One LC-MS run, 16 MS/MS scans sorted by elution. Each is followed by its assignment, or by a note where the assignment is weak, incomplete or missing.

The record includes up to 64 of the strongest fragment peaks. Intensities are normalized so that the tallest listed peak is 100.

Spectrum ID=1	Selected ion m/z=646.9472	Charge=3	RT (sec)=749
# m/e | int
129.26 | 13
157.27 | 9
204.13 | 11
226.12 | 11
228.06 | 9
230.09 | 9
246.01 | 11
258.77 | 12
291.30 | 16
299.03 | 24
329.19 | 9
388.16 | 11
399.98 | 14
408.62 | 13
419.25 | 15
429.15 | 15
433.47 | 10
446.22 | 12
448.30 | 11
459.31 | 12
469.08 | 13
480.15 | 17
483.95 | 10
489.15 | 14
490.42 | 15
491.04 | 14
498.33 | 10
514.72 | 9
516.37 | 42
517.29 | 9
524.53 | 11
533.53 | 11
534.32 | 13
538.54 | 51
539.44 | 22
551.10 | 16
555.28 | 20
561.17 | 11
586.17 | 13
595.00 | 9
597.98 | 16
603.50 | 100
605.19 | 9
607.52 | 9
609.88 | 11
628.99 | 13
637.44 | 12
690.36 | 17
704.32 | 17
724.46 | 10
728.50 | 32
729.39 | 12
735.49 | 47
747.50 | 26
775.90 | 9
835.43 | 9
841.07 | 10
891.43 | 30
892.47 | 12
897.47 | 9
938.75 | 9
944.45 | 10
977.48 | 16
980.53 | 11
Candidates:
1. SGTAN(deam)STGANDAGSGSSPGASGK (0.50)
2. SGTANSTGAN(deam)DAGSGSSPGASGK (0.40)
The doubt is over which residue is modified.
Observed mass: 1937.820 Da
Peak identities under the best match: y2 at 204.13, y3 at 291.30, y5 at 419.25, y11^2 at 446.22, y6-H2O at 498.33, y6 at 516.37, y6 M+1 at 517.29, y7 at 603.50, y8 at 690.36, y9 at 747.50, y11 at 891.43, y11 M+1 at 892.47, b11 at 977.48

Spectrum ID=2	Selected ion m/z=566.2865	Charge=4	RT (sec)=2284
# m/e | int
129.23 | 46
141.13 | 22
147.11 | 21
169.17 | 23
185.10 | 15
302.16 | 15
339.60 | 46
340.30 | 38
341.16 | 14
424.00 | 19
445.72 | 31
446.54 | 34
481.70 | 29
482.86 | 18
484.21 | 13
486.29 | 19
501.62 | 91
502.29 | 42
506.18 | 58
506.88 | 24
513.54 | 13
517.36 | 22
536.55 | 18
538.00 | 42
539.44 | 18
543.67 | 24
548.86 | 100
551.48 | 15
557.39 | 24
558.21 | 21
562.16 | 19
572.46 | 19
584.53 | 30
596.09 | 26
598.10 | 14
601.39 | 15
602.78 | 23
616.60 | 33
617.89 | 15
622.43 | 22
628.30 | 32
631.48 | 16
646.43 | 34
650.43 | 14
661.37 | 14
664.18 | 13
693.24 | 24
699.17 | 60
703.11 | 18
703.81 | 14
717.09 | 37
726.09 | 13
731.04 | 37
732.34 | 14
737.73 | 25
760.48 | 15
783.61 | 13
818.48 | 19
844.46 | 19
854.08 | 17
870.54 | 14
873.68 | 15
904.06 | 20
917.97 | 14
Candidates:
1. APSATEATKSN(deam)SDLKEWQVAK (0.65)
Observed mass: 2261.117 Da
Peak identities: y1-H2O at 129.23, a2 at 141.13, y1 at 147.11, b2 at 169.17, y8^2 or b15^3 at 501.62, b6 at 557.39, p-H2O^4 at 562.16, y10^2 at 602.78, b7 at 628.30, y5 at 631.48, y17^3 at 646.43, y19^3 at 699.17, y12^2 at 703.81, y6 at 760.48, y7-H2O at 870.54, y16^2 at 917.97

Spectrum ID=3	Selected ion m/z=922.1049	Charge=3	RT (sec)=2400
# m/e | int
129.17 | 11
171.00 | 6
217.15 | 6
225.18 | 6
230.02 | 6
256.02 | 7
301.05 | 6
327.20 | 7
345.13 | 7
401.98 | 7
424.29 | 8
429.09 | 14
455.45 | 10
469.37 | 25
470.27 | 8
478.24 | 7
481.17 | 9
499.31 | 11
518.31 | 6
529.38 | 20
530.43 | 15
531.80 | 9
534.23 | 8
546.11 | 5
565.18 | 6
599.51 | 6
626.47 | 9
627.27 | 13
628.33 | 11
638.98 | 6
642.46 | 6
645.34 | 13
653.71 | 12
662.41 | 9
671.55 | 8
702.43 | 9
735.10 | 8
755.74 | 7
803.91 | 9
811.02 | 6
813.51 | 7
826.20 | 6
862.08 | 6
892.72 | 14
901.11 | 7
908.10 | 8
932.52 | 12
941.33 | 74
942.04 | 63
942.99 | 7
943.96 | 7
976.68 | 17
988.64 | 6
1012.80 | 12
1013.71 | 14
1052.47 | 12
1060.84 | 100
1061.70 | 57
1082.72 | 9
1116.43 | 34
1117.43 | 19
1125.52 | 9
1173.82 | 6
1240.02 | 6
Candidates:
1. N(deam)TAGGDQPAAPGTVGAMNAAGHDQKLGEK (0.85)
Theoretical neutral mass: 2763.2882 Da | Backbone bonds with an ion: 9 of 28 | Observed mass: 2763.293 Da
Peak identities: y1-H2O at 129.17, b2 at 217.15, b4-H2O at 327.20, b4 at 345.13, b5 at 401.98, y4-NH3 at 429.09, b6-H2O at 499.31, b7-H2O at 627.27, b7 at 645.34, y6 at 702.43, y18^2 at 892.72, y19^2 at 941.33, y20^2 at 976.68, y22^2 at 1060.84, y10 at 1082.72

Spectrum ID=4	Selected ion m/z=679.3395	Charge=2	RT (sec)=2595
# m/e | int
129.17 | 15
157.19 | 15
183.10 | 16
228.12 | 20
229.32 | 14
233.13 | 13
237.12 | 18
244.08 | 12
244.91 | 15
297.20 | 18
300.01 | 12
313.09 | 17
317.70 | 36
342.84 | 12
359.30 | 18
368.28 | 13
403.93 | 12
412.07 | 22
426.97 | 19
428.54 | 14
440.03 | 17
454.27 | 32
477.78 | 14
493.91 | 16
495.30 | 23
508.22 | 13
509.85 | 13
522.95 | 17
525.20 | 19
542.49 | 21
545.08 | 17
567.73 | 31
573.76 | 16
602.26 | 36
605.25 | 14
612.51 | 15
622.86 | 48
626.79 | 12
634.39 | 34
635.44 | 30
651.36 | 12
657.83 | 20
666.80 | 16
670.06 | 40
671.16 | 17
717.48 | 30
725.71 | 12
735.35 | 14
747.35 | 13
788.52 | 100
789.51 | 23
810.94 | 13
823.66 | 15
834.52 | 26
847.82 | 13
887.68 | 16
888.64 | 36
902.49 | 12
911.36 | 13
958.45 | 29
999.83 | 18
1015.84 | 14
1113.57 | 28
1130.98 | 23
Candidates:
1. LNN(deam)GAVADAGDIAR (0.95)
Theoretical neutral mass: 1356.6634 Da | Backbone bonds with an ion: 8 of 13 | Observed mass: 1356.664 Da
Peak identities: y1-H2O at 157.19, b2 at 228.12, y3 at 359.30, b5-NH3 at 454.27, a6 at 542.49, y6 at 602.26, y13^2 at 622.86, p-H2O^2 at 670.06, y7 at 717.48, y8 at 788.52, y8 M+1 at 789.51, y9 at 887.68, y10 at 958.45, y12-NH3 at 1113.57

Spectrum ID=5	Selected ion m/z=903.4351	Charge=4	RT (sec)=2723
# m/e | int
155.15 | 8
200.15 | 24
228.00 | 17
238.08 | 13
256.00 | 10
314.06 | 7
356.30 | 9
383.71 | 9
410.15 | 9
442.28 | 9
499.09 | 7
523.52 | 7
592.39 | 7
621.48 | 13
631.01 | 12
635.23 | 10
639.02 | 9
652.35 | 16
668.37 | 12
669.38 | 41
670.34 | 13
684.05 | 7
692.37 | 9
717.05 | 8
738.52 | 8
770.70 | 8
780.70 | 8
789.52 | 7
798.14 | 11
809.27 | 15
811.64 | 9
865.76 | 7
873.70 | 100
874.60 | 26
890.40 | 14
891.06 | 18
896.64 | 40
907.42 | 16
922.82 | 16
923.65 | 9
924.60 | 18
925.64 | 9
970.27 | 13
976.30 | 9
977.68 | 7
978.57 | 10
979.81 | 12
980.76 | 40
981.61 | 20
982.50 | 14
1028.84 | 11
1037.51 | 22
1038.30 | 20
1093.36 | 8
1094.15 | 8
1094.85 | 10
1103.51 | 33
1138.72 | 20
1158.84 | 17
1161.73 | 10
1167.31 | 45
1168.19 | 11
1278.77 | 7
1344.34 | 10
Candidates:
1. NLAGGQQPASPGTVGAMN(deam)NVGAGQGVGNKPGSDQTSSAK (0.60)
2. NLAGGQQPASPGTVGAMNN(deam)VGAGQGVGNKPGSDQTSSAK (0.35)
The doubt is over which residue is modified.
Observed mass: 3609.711 Da
Peak identities under the best match: a2 or y2-H2O at 200.15, b4 at 356.30, b6-H2O at 523.52, y6 at 621.48, y13^2 at 639.02, b7-NH3 at 652.35, b7 at 669.38, b7 M+1 at 670.34, y22^3 at 692.37, y15^2 at 717.05, a8 at 738.52, y26^3 at 811.64, y19^2 at 873.70, y29^3 at 896.64, b10-NH3 at 907.42, b10 at 924.60, b10 M+1 at 925.64, y10 at 977.68, y22^2 at 1037.51, y23^2 at 1103.51, y24^2 at 1138.72, b13-H2O at 1161.73, y25^2 at 1167.31, b14 at 1278.77, y29^2 at 1344.34

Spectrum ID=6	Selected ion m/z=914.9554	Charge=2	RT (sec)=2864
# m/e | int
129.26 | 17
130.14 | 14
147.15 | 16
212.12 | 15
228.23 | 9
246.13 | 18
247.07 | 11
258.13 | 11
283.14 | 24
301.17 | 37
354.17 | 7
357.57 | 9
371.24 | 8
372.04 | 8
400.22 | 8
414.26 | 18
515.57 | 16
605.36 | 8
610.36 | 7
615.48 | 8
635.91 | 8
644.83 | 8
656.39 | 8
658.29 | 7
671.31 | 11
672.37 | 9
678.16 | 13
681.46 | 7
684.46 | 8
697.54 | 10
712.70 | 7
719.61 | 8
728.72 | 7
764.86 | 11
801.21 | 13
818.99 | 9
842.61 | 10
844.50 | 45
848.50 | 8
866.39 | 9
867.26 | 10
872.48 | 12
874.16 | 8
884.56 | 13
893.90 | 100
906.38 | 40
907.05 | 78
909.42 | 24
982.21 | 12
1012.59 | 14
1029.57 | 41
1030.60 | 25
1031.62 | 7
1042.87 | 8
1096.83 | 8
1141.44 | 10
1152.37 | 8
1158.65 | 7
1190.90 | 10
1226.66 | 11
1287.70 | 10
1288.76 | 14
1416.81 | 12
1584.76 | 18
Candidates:
1. (carb)-VSALQEEPGRDGTAEVK (0.90)
Theoretical neutral mass: 1827.8963 Da | Backbone bonds with an ion: 7 of 16 | Observed mass: 1827.896 Da
Peak identities: y1 at 147.15, b2-H2O at 212.12, y2-H2O at 228.23, y2 at 246.13, b3-H2O at 283.14, b3 at 301.17, b4 at 414.26, y10^2 at 515.57, b6 at 671.31, y14^2 at 764.86, p-H2O^2 at 906.38, y10-NH3 at 1012.59, y10 at 1029.57, y10 M+1 at 1030.60, y11 at 1158.65, y12 at 1287.70

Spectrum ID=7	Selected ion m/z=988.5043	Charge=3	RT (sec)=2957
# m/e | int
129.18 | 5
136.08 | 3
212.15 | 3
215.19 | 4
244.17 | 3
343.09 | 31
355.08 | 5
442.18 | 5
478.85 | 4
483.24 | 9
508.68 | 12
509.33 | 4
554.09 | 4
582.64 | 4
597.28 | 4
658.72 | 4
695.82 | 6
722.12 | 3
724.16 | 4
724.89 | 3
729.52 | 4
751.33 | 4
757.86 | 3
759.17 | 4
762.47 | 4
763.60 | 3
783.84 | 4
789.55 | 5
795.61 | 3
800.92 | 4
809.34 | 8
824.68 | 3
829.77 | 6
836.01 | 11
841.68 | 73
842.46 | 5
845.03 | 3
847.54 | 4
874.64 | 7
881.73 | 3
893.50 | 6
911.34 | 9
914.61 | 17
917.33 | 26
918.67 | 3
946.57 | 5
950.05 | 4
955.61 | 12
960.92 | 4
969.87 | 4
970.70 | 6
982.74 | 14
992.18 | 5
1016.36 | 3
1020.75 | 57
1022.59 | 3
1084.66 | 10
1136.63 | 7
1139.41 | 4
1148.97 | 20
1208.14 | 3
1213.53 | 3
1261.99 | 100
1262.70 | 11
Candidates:
1. VDQVPEGAKPN(deam)GAAQPAGSGDRVFASPLAR (0.90)
Theoretical neutral mass: 2962.4897 Da | Backbone bonds with an ion: 10 of 29 | Observed mass: 2962.491 Da
Peak identities: b2 at 215.19, b3 at 343.09, b4 at 442.18, y9^2 at 508.68, y26^3 at 841.68, b18^2 at 845.03, y28-H2O^3 at 911.34, y19^2 at 914.61, b20^2 or y28^3 at 917.33, y29^3 at 955.61, p-H2O^3 at 982.74, y21^2 at 1020.75, y22^2 at 1084.66, b11 at 1136.63, y24^2 at 1148.97, y26^2 at 1261.99

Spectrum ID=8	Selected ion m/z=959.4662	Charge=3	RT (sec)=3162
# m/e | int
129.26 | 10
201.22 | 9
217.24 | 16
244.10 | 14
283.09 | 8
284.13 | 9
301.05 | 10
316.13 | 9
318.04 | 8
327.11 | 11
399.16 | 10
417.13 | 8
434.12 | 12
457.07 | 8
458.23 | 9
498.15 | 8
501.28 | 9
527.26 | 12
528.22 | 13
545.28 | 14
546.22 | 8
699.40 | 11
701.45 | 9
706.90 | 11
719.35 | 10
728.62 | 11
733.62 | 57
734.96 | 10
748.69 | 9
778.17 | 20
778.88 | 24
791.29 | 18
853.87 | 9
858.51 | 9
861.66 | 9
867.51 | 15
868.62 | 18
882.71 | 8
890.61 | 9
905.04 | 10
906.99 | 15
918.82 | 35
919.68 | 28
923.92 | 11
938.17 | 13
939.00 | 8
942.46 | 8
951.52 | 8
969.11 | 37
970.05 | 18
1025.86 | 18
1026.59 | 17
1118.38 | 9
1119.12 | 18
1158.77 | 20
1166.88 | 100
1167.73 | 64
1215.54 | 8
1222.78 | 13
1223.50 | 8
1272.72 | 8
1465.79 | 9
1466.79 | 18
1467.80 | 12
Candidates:
1. VTDTQPGQLTGPTN(deam)GPNGPRADAEWAPK (0.70)
2. VTDTQPGQLTGPTNGPN(deam)GPRADAEWAPK (0.20)
The doubt is over which residue is modified.
Observed mass: 2875.377 Da
Peak identities under the best match: b2 at 201.22, y2 at 244.10, b3 at 316.13, b4-H2O at 399.16, b4 at 417.13, y4 at 501.28, b5-H2O at 527.26, b5-NH3 at 528.22, b5 at 545.28, b7 at 699.40, y6 at 701.45, y14^2 at 733.62, b15^2 at 734.96, y23^3 at 778.17, y15^2 at 791.29, y18^2 at 918.82, y19^2 at 969.11, y20^2 at 1025.86, y9-NH3 at 1026.59, y22^2 at 1118.38, y23^2 at 1166.88, y14 at 1465.79

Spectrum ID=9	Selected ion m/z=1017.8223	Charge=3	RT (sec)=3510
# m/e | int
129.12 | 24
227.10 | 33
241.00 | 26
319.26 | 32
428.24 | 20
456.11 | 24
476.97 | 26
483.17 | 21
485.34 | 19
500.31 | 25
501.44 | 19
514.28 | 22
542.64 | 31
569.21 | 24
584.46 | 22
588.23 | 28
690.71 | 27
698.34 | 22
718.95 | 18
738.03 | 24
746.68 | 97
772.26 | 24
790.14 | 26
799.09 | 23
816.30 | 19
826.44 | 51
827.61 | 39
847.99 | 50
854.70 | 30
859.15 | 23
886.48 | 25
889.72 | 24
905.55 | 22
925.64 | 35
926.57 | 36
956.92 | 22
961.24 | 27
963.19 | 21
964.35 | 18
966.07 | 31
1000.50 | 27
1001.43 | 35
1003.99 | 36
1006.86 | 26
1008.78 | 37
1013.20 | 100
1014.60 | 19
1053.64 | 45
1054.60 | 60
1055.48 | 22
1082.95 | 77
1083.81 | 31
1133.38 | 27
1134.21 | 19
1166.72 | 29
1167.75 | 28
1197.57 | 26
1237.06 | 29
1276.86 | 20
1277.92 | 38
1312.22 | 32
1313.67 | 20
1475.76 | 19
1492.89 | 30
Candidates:
1. (carb)-AADKASAETMPGSNVSPEVLGAVQNQHSGR (0.35)
2. AADK(carb)ASAETMPGSNVSPEVLGAVQNQHSGR (0.30)
The doubt is over which residue is modified.
Observed mass: 3050.445 Da
Peak identities under the best match: y3 at 319.26, b5 at 500.31, y5 at 584.46, y6 at 698.34, y14^2 at 746.68, y15^2 at 790.14, y23^3 at 799.09, y7 at 826.44, y8 at 925.64, y10 at 1053.64, y21^2 at 1082.95, y22^2 at 1133.38, y11 at 1166.72, y23^2 at 1197.57, y25^2 at 1276.86, y26^2 at 1312.22

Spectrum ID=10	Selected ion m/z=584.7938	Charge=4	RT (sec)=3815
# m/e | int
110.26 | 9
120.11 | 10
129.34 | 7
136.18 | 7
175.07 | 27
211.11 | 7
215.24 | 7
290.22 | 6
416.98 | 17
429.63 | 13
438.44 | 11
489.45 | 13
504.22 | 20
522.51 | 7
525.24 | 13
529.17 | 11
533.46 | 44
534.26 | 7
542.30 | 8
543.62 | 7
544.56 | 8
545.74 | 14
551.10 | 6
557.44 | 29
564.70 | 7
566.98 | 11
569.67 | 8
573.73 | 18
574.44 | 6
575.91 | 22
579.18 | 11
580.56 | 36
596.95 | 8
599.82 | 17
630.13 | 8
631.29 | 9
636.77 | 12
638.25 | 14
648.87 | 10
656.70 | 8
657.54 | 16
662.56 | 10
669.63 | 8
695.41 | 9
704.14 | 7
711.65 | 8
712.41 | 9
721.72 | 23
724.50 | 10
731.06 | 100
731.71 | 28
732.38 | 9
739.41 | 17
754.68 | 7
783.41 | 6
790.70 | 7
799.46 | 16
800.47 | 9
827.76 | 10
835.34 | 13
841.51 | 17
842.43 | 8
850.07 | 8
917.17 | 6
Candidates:
1. (carb)-DRPLLTHFDRNGFGYTLDR (0.70)
Observed mass: 2335.146 Da
Peak identities: immonium F at 120.11, immonium Y at 136.18, y1 at 175.07, y2 at 290.22, y4 at 504.22, b4 at 525.24, y13^3 at 533.46, b9^2 at 569.67, p-H2O^4 at 580.56, y10^2 at 599.82, b5 at 638.25, y11^2 at 657.54, b12-H2O^2 or y6 at 724.50, y12^2 at 731.06, b6 at 739.41, y13^2 at 799.46, b14^2 at 835.34, y14^2 at 850.07, b15^2 at 917.17

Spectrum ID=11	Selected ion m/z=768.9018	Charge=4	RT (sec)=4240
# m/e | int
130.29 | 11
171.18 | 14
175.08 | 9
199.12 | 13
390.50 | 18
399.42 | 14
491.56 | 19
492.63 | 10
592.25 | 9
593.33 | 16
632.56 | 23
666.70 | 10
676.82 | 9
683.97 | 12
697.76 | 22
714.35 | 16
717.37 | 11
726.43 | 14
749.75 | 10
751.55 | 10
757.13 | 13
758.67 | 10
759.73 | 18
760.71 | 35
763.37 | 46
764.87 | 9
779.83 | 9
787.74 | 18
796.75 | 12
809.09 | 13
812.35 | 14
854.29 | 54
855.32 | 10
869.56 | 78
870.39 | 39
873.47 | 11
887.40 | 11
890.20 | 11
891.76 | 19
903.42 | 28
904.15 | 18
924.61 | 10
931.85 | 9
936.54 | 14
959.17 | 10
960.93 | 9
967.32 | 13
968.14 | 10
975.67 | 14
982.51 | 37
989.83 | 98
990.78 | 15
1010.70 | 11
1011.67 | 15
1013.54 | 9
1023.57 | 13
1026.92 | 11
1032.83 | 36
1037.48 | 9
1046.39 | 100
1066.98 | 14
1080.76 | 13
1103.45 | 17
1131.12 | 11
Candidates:
1. GRLPIELIQSRPAC(cam)DVN(deam)GIIGGYTGEGTK (0.75)
Observed mass: 3071.578 Da
Peak identities: b7^2 at 390.50, y6 at 592.25, b11^2 at 632.56, y14^2 at 683.97, b14-H2O^2 at 787.74, b14^2 at 796.75, y8 at 812.35, b15^2 at 854.29, y9 at 869.56, y9 M+1 at 870.39, b16^2 at 903.42, b17^2 at 960.93, y10 at 982.51, b18^2 at 989.83, y20^2 at 1026.92, b19^2 at 1046.39, b21^2 at 1131.12

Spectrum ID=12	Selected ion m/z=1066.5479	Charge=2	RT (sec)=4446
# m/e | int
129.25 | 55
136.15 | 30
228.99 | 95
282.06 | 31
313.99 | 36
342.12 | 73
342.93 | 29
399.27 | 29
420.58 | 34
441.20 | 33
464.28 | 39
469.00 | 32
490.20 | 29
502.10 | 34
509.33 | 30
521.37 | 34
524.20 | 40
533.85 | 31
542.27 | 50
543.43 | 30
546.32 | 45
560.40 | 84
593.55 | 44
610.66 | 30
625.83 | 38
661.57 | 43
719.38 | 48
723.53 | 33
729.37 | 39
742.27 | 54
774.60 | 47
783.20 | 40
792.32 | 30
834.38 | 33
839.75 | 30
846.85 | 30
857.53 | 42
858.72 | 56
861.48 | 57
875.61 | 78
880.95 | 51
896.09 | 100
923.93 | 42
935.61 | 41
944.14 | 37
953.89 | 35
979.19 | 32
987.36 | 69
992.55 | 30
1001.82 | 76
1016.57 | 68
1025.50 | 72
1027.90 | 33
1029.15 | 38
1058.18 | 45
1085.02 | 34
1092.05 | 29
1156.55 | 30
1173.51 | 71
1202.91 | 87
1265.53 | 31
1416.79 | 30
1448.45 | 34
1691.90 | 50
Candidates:
1. (carb)-GQIVTC(cam)EVVEVKDSGLEVK (0.90)
Theoretical neutral mass: 2131.0831 Da | Backbone bonds with an ion: 7 of 18 | Observed mass: 2131.081 Da
Peak identities: b2 at 228.99, a3 at 313.99, b3 at 342.12, b4 at 441.20, b5-H2O at 524.20, b5 at 542.27, y15^2 at 846.85, y8 at 875.61, y16^2 at 896.09, y18^2 at 1016.57, y11 at 1202.91, y15 at 1691.90

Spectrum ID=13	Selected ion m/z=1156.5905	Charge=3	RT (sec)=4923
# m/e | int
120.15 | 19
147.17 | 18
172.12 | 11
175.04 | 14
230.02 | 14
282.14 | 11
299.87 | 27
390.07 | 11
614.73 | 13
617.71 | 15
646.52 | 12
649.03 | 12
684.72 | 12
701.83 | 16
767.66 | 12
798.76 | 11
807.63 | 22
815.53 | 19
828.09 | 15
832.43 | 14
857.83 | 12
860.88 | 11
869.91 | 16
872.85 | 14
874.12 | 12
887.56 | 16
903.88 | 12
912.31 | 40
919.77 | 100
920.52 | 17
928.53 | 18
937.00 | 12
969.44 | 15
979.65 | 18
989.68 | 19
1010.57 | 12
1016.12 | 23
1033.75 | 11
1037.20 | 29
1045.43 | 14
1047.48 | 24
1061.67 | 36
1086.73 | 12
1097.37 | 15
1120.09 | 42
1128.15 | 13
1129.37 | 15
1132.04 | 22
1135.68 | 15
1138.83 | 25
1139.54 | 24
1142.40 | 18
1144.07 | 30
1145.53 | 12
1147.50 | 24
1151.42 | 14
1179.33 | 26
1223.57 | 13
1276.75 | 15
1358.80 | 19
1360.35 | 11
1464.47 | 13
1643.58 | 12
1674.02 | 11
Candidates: unknown
Observed mass: 3466.750 Da

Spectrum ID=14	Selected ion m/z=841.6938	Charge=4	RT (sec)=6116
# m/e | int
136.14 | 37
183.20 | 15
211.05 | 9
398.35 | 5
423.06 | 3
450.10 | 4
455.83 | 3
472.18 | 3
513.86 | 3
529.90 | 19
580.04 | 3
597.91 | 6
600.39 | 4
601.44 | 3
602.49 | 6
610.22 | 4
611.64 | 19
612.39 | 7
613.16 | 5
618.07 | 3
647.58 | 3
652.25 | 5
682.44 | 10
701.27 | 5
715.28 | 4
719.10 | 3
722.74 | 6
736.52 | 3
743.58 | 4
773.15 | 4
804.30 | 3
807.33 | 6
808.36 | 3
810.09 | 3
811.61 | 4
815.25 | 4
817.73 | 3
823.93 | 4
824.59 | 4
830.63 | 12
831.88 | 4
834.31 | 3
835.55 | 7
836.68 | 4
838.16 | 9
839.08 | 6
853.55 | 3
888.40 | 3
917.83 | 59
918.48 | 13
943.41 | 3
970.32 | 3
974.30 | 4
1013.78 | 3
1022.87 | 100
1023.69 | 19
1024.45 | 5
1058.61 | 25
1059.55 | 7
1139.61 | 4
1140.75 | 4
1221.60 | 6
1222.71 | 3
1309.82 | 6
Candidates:
1. N(deam)GDKLATELDYVPLPDNVVGLIHEEWKGIK (0.90)
Theoretical neutral mass: 3362.7398 Da | Backbone bonds with an ion: 10 of 29 | Observed mass: 3362.746 Da
Peak identities: immonium Y at 136.14, y8^2 at 513.86, b10^2 at 529.90, b6 at 600.39, b11^2 at 611.64, y18^3 at 682.44, y6-NH3 at 743.58, b8 at 830.63, y16^2 at 917.83, b9 at 943.41, y18^2 at 1022.87, b10 at 1058.61, b10 M+1 at 1059.55, y9 at 1139.61, b11 at 1221.60, b11 M+1 at 1222.71, y11 at 1309.82

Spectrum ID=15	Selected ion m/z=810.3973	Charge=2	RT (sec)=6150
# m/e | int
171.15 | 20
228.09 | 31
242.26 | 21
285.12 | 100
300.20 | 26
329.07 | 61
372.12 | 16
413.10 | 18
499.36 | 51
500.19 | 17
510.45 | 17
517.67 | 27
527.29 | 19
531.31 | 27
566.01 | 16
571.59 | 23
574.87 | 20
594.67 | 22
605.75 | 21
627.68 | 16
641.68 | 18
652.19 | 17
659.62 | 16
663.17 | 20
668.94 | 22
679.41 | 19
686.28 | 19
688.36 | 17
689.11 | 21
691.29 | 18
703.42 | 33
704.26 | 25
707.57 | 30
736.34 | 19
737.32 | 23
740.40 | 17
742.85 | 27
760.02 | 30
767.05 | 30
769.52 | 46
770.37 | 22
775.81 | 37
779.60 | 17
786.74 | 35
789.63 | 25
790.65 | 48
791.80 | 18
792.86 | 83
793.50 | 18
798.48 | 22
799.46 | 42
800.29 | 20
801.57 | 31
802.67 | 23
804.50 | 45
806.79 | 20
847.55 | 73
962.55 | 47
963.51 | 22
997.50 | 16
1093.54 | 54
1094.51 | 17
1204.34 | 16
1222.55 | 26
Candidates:
1. (carb)-AIGLEMDGSGFGLGPR (0.80)
Observed mass: 1618.780 Da
Peak identities: b2 at 228.09, b3 at 285.12, y3 at 329.07, y5 at 499.36, y5 M+1 at 500.19, b5 at 527.29, y7 at 703.42, y8 at 790.65, y8 M+1 at 791.80, p-H2O^2 at 801.57, y9 at 847.55, y10 at 962.55, y10 M+1 at 963.51, y11 at 1093.54, y11 M+1 at 1094.51, y12 at 1222.55

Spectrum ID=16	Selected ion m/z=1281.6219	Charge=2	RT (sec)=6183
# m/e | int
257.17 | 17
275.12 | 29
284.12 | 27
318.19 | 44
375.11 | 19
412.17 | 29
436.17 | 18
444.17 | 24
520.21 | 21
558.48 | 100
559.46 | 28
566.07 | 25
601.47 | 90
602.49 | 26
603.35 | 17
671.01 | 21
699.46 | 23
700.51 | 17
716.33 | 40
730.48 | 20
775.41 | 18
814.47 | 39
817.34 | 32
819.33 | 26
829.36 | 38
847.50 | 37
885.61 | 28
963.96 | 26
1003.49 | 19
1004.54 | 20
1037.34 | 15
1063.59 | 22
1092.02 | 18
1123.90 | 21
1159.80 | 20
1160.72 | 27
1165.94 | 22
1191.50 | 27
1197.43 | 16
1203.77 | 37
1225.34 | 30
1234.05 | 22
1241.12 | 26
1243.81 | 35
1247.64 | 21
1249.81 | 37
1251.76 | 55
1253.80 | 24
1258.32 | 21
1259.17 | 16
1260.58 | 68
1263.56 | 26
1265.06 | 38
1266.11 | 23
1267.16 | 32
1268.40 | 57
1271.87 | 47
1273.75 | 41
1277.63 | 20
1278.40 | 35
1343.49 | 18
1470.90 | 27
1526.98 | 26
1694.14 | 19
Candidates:
1. SDASGTTNIFTTYLSSVSEPWKK(carb) (0.30)
2. SDASGTTNIFTTYLSSVSEPWK(carb)K (0.10)
The doubt is over which residue is modified.
Observed mass: 2561.229 Da
Peak identities under the best match: b3-NH3 at 257.17, y2 at 318.19, y4 at 601.47, y4 M+1 at 602.49, b8-H2O at 716.33, y5 at 730.48, y6 at 817.34, b9 at 847.50, y8 at 1003.49, y10 at 1203.77

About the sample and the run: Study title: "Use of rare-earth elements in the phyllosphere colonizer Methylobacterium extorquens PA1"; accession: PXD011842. The sample material stems from Methylorubrum extorquens PA1. The sample: strain: PA1; material: bacterial cells; setting: in planta (Arabidopsis thaliana phyllosphere). Peptides were generated by digestion with trypsin. These are HCD spectra acquired on Orbitrap Fusion. The fragment scans are low resolution (about ±0.5 m/z).